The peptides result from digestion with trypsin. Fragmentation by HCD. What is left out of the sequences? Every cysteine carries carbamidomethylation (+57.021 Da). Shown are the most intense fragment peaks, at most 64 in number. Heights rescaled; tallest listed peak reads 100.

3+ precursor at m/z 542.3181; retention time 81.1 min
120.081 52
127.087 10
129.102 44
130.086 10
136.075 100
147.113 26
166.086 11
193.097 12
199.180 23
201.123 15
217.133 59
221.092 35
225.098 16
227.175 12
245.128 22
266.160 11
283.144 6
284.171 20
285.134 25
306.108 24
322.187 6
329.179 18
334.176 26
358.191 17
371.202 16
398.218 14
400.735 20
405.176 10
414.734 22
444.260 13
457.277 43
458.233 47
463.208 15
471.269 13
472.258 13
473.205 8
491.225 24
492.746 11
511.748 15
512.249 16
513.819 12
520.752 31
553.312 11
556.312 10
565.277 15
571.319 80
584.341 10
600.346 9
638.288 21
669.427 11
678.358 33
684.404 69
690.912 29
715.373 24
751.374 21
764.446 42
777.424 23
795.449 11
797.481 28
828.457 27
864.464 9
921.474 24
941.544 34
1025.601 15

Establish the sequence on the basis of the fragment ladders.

Charge 3+ and m/z 542.3181 put the neutral mass of the precursor at 1623.932 Da.

y ladder, read from the C-terminal end, beginning with water plus a proton (19.018):
y1 147.113: +128.095 = K
y2 284.171: +137.058 = H
y3 371.202: +87.031 = S
y4 458.233: +87.031 = S
y5 571.319: +113.086 = L/I
y6 684.404: +113.085 = L/I
y7 797.481: +113.077 = L/I
y9 1025.601: +228.120 = a gap consistent with D + L/I, or E + V
What is left from the last y ion to MH+: 599.34 = a gap, not read here

With a proton (1.007) as the starting point, the b ladder from the N-terminus reads:
b2 245.128: +244.121 = a gap consistent with F + P, or L/I + M
b 472.258: +227.130 = a gap consistent with A + R, or L/I + N, or Q + V
b 600.346: +128.088 = K
b 715.373: +115.027 = D
b 828.457: +113.084 = L/I
b 941.544: +113.087 = L/I

The steps fix <gap 244.121><gap 227.130>KDLLLLSSHK, where a mass stands for residues that they leave open. L = Leu or Ile.

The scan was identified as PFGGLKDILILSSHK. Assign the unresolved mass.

PF weighs 244.121, for the gap of 244.121.
GGL weighs 227.127, for the gap of 227.130.
Whole peptide: calculated 1623.935 Da, measured 1623.932.

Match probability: 99%
Fragment annotation: 147.113 y1 | 284.171 y2 | 371.202 y3 | 458.233 y4 | 571.319 y5 | 684.404 y6 | 797.481 y7 | 1025.601 y9 | 690.912 y13^2 | 764.446 y14^2 | 245.128 b2 | 472.258 b5 | 600.346 b6 | 715.373 b7 | 358.191 b7^2 | 828.457 b8 | 414.734 b8^2 | 941.544 b9 | 471.269 b9^2 | 129.102 y1-18 | 130.086 y1-17 | 266.160 y2-18 | 553.312 y5-18 | 217.133 a2 | 444.260 a5 | 199.180 int IL-28 | 201.123 int LS | 225.098 int SH | 227.175 int IL | 120.081 imm(F)